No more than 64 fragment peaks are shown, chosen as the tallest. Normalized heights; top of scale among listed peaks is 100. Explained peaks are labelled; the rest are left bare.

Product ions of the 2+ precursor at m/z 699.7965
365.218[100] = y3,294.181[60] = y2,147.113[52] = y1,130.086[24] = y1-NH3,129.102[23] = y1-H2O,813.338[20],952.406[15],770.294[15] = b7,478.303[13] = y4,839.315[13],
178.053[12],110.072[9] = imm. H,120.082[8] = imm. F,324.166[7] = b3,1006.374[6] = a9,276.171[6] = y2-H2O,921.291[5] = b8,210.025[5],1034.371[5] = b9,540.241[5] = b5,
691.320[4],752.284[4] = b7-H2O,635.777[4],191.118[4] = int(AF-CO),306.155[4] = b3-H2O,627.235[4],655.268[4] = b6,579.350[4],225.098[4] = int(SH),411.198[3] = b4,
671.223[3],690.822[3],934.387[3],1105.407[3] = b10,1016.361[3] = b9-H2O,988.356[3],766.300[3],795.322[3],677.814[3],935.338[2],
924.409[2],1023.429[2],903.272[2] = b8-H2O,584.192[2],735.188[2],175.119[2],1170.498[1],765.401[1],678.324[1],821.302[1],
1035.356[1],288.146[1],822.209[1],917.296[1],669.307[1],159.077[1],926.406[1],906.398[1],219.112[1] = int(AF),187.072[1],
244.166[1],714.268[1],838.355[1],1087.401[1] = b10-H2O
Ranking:
1. VSHSEDDC(triox)LAFK (90%)
Molecular formula: C57H87N15O24S; Calculated monoisotopic mass: 1397.5769 Da; Intensity explained: 73%; Bond coverage: 9 of 11; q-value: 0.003; Order taken from the database: V1-H3

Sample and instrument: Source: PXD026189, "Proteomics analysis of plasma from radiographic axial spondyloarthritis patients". This one is from Homo sapiens. Plasma proteomics of biologic-naive axial spondyloarthritis patients before and during treatment with the TNF inhibitor adalimumab, sampled at baseline, day 3-5, week 2 and week 14. Patients were classified as responders or non-responders by ASAS20 at week 14 to find markers of treatment effect and response. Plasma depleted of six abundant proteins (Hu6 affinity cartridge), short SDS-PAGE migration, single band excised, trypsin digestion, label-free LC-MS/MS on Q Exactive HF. Sample conditions: material: depleted plasma; treatment: adalimumab; clinical group: axial spondyloarthritis, non-responder. The proteins were cleaved with trypsin. The peptides were measured on Q Exactive HF.